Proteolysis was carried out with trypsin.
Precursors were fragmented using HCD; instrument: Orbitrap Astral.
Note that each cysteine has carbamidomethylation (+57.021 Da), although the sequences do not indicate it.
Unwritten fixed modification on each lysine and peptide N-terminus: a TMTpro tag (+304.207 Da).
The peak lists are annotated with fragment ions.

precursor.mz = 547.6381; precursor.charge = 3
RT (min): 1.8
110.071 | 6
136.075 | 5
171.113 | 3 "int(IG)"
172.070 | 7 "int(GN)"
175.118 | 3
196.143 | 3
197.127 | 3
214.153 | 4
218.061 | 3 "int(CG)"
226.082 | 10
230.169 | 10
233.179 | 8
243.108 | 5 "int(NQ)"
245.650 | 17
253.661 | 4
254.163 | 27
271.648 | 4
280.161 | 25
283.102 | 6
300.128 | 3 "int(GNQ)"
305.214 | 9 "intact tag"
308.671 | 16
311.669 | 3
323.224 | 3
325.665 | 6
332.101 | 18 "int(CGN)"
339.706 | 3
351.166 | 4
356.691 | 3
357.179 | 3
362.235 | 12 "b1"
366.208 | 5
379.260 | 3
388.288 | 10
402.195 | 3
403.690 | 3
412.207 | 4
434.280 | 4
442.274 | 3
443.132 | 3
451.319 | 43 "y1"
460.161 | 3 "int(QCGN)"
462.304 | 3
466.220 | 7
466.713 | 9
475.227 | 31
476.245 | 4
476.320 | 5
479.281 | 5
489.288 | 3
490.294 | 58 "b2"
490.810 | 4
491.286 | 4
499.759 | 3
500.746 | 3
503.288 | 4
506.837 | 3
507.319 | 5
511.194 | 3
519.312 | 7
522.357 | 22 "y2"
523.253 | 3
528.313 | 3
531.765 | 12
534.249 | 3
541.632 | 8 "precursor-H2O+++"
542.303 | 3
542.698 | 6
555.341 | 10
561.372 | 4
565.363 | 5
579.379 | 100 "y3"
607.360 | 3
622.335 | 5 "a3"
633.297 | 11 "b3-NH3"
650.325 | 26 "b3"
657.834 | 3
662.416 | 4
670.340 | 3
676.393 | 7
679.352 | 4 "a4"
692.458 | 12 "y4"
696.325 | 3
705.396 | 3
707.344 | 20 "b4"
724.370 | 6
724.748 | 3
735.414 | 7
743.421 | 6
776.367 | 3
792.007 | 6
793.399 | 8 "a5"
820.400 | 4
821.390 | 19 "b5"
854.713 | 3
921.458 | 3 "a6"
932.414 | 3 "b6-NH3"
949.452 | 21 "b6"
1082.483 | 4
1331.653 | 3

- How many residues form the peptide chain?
  It contains 10 residues.

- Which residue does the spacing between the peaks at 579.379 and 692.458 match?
  A gap of 113.079 fits leucine or isoleucine (L/I), residue mass 113.084.

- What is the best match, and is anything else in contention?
  GQCGNQIGAK, secure